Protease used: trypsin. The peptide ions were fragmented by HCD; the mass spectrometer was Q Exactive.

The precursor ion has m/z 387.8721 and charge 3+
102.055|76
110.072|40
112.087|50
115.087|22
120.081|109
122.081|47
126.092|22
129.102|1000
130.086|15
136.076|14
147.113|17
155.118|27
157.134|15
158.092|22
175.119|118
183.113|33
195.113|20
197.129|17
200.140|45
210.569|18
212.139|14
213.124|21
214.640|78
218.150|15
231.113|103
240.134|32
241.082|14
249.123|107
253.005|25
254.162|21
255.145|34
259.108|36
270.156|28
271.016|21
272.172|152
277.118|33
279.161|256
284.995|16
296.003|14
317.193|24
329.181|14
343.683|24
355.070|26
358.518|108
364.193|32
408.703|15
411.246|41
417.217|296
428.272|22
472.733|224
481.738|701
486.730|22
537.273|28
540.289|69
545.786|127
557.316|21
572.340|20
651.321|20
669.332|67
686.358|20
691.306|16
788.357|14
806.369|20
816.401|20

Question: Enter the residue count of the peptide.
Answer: The peptide has 9 residues.

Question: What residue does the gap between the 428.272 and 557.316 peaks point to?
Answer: It works out to 129.044, which fits glutamate (E) (residue mass 129.043).

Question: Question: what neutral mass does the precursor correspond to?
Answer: 1160.594 Da, which is the difference m/z − 1.00728 multiplied by 3.

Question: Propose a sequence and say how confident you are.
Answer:
1) AKEFEERPR [very strong, 99%]

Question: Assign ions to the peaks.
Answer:
102.055	imm E
112.087	imm R-NH3
120.081	imm F
158.092	y1-NH3
175.119	y1
183.113	b2-NH3
200.140	b2
214.640	y3++
249.123	EF-CO internal
254.162	y2-H2O
255.145	y2-NH3
259.108	EF-H2O internal
270.156	y4-H2O++
272.172	y2
277.118	EF internal
279.161	y4++
329.181	b3
343.683	y5++
364.193	y8+++
408.703	y6-NH3++
411.246	y3-NH3
417.217	y6++
428.272	y3
472.733	y7-H2O++
481.738	y7++
537.273	y8-NH3++
540.289	y4-NH3
545.786	y8++
557.316	y4
669.332	y5-NH3
686.358	y5
816.401	y6-NH3